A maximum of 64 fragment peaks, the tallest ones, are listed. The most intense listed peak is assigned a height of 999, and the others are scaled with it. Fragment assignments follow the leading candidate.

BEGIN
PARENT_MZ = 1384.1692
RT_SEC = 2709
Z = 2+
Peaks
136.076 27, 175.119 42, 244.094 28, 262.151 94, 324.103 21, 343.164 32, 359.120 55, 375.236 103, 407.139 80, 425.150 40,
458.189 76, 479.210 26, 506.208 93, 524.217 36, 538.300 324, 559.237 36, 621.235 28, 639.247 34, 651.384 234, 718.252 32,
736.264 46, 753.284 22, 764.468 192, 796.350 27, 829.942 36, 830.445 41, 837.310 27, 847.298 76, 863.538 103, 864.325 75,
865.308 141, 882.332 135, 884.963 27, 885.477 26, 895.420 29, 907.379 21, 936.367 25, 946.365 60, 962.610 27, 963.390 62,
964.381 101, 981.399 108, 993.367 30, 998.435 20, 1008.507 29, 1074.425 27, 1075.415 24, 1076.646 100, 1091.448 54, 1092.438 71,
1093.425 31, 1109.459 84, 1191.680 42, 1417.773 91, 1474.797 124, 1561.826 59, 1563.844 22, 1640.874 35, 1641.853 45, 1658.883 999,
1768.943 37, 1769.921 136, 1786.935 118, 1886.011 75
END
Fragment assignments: [(175.119, "y(1)"), (262.151, "y(2)"), (375.236, "y(3)"), (538.300, "y(4)"), (651.384, "y(5)"), (764.468, "y(6)"), (863.538, "y(7)"), (962.610, "y(8)"), (1076.646, "y(9)"), (1191.680, "y(10)"), (1417.773, "y(12)"), (1474.797, "y(13)"), (1561.826, "y(14)"), (1658.883, "y(15)"), (829.942, "y(15)++"), (1786.935, "y(16)"), (1886.011, "y(17)"), (324.103, "b(2)"), (425.150, "b(3)"), (524.217, "b(4)"), (639.247, "b(5)"), (753.284, "b(6)"), (882.332, "b(7)"), (981.399, "b(8)"), (1109.459, "b(9)"), (1640.874, "y(15)-H2O"), (1641.853, "y(15)-NH3"), (1769.921, "y(16)-NH3"), (884.963, "y(16)-H2O++"), (407.139, "b(3)-H2O"), (506.208, "b(4)-H2O"), (621.235, "b(5)-H2O"), (736.264, "b(6)-NH3"), (864.325, "b(7)-H2O"), (865.308, "b(7)-NH3"), (963.390, "b(8)-H2O"), (964.381, "b(8)-NH3"), (1091.448, "b(9)-H2O"), (1092.438, "b(9)-NH3"), (244.094, "NE internal"), (343.164, "NEV internal"), (359.120, "DNE internal"), (458.189, "VDNE internal"), (136.076, "immonium Y"), (830.445, "y(15)++ 13C")]
Plausible peptides: {"C(+57.02)YTVDNEVQPSGPEDNVVIIYLSR": 0.99}
Elemental formula: C120H187N31O42S
Precursor error: +2.5 ppm
Share of listed intensity explained: 88%
Cleavages seen: 21 of 23
Source protein: Immunoglobulin superfamily containing leucine-rich repeat protein (ISLR, O14498)
Protein positions: 369-392
Residues whose order the peaks leave open: C1-Y2, P13-E14

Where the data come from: Taxonomy: Homo sapiens. The spectra were recorded with HCD fragmentation.